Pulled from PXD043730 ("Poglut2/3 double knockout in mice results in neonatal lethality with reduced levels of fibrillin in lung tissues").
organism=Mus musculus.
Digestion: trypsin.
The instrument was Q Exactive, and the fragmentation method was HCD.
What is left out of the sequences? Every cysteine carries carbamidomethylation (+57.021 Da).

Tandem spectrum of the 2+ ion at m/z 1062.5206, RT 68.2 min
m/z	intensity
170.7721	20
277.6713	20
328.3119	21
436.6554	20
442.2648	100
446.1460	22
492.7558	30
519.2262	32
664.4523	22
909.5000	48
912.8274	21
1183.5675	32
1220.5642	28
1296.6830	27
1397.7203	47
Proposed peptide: FTTM(+15.99)MVTLNCPELQPPTK, 0.50 / FTTMM(+15.99)VTLNCPELQPPTK, 0.40
Source protein: Gremlin-1 (Grem1, O70326) | Position in protein: 149-166 | Neutral mass: 2123.027 Da
Explained peaks under the best match: 442.2648 y4 | 909.5000 y8 | 1183.5675 y10 | 1296.6830 y11 | 1397.7203 y12